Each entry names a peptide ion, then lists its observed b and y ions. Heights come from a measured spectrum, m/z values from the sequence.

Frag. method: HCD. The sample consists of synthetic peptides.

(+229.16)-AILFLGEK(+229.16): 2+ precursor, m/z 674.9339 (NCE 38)
• 301.2073/16 = b1
• 376.2757/14 = y1
• 414.2914/16 = b2
• 505.3183/3 = y2
• 527.3754/14 = b3
• 562.3398/13 = y3
• 674.4438/30 = b4
• 675.4238/100 = y4
• 787.5280/6 = b5
• 822.4922/9 = y5
• 844.5494/2 = b6
• 935.5764/6 = y6
• 973.5920/3 = b7
• 1048.6604/3 = y7

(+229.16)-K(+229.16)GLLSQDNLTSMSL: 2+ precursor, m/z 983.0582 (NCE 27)
• 219.1339/10 = y2
• 350.1744/5 = y3
• 437.2065/2 = y4
• 538.2542/6 = y5
• 587.4281/10 = b1
• 600.8713/72 = b7++
• 644.4496/2 = b2
• 651.3382/2 = y6
• 657.8927/33 = b8++
• 714.4348/72 = b9++
• 757.5336/7 = b3
• 764.9586/100 = b10++
• 808.4746/100 = b11++
• 870.6177/13 = b4
• 873.9949/80 = b12++
• 917.5109/94 = b13++
• 957.6497/6 = b5
• 1085.7083/5 = b6
• 1095.4987/2 = y10
• 1200.7352/13 = b7
• 1314.7782/5 = b8
• 1427.8622/11 = b9
• 1528.9099/3 = b10

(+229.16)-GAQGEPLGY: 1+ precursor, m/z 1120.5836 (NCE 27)
• 287.1917/2 = b1
• 358.2288/5 = b2
• 449.2395/7 = y4
• 486.2874/14 = b3
• 543.3088/8 = b4
• 672.3514/100 = b5
• 769.4042/7 = b6
• 834.3992/1 = y8
• 882.4882/21 = b7
• 939.5097/12 = b8